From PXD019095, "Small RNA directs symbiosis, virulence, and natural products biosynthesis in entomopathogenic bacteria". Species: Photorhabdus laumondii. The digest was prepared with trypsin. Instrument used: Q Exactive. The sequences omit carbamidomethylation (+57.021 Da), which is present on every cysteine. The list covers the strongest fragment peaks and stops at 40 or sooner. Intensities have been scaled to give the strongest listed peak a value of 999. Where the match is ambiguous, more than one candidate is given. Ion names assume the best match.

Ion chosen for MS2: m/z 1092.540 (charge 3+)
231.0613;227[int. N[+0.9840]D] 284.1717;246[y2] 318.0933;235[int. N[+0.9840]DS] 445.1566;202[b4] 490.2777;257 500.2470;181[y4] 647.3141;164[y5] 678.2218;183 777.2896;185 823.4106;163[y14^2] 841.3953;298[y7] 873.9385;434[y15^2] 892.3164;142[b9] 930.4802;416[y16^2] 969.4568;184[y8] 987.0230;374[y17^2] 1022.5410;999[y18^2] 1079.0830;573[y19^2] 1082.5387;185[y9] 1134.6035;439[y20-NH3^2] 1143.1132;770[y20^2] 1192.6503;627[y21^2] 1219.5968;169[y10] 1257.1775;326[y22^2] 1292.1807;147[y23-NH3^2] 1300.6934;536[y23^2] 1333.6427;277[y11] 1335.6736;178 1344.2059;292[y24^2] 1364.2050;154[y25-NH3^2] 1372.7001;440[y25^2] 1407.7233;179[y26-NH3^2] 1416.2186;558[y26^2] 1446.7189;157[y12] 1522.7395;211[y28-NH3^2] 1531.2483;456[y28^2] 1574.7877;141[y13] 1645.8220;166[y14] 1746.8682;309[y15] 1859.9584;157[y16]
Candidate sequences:
* DVN[+0.9840]DSGSSEVQIALLTAQINHLQGHFSEHK | 0.90
Molecular formula: C140H219N41O50 | Neutral mass: 3274.598 Da | Residues the ladder does not order: D1-V2, N3-D4, G24-H25, S27-E28, H29-K30